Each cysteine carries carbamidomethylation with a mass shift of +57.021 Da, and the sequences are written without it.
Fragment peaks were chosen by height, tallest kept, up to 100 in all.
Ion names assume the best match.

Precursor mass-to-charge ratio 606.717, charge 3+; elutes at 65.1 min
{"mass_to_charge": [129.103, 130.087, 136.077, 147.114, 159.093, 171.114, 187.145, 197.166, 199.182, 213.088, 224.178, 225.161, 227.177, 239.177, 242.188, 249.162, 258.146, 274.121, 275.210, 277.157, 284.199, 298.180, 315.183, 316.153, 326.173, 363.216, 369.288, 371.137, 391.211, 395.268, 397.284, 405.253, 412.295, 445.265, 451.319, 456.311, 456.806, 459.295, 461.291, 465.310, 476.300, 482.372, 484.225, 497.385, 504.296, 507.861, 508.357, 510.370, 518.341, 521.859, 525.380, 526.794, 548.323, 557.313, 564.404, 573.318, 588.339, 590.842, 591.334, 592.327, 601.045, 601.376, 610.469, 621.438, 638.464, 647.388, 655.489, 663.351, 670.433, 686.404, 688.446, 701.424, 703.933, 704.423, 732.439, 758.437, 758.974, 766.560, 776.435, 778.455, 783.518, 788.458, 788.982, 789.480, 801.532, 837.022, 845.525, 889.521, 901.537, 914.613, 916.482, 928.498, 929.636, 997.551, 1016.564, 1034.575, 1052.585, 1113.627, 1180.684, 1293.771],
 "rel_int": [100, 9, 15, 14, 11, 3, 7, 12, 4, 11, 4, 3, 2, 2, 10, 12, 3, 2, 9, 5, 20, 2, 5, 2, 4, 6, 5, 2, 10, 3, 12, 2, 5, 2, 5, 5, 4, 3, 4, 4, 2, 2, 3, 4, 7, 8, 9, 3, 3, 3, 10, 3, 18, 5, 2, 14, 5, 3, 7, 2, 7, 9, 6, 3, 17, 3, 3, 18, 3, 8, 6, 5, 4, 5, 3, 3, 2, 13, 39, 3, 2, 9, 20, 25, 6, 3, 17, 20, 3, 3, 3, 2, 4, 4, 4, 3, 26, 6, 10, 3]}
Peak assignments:
mz,ion
129.103,y1-H2O+
776.435,y6+
1052.585,y8+
789.480,y13++ iso1
788.982,y13++
889.521,y7+
284.199,int(LGL)
548.323,y4+
663.351,y5+
845.525,y14++
638.464,b6+
136.077,imm(Y)
147.114,y1+
766.560,b7+
249.162,int(YI-CO)
397.284,int(LGLL)
159.093,imm(W)
525.380,b5+
1180.684,y9+
242.188,b2+
275.210,y2+
130.087,y1-NH3+
601.376,parent-NH3+++ iso1
508.357,b5-NH3+
601.045,parent-NH3+++
610.469,a6+
315.183,int(WK)
277.157,int(YI)
412.295,b4+
456.311,b8-H2O++
497.385,a5+
461.291,y3+
456.806,b8-NH3++
224.178,b2-H2O+
703.933,y11++
199.182,int(LL-CO)
621.438,b6-NH3+
521.859,b9++
526.794,y8++
225.161,b2-NH3+
590.842,y9++
171.114,int(LG)
1293.771,y10+
647.388,y10++
518.341,int(LLKY)
1034.575,y8-H2O+
395.268,b4-NH3+
405.253,int(LKY)
445.265,y7++
274.121,int(SW)
316.153,int(LDS)
227.177,int(LL)
Likeliest peptide: KLGLLLKYILDSWKK
Reliability: high, 99%
Theoretical neutral mass: 1817.1179 Da
Measured neutral mass: 1817.129 Da
Order not fixed by the main ion series: G3-L4

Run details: Species: Homo sapiens. Protease for the digest: trypsin. Frag. method: HCD.